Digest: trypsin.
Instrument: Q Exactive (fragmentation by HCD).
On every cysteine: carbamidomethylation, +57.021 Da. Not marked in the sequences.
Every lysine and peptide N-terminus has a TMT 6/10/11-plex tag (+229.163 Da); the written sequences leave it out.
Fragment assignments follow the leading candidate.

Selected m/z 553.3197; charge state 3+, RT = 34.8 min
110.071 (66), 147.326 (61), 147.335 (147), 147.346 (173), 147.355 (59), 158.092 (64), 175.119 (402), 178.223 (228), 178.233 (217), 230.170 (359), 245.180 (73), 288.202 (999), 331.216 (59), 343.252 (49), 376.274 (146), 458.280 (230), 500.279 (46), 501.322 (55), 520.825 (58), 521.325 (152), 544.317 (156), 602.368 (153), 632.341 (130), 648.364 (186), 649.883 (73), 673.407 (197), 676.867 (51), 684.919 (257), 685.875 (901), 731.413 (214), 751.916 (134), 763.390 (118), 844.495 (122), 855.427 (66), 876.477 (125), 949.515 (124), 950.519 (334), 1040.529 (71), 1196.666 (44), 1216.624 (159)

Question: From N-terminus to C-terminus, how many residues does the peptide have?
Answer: The peptide is 13 residues long.

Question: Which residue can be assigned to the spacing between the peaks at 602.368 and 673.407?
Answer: The distance between the peaks is 71.039, which fits the residue mass of alanine (A), 71.037.

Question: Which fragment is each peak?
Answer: 175.119 -> y1, 288.202 -> y2, 500.279 -> y4, 331.216 -> b1, 501.322 -> b3, 602.368 -> b4, 673.407 -> b5, 685.875 -> b11++, 158.092 -> y1-NH3, 855.427 -> y7-NH3, 676.867 -> b11-H2O++, 230.170 -> whole tag

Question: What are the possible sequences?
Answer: TLGTAISERPDLR, high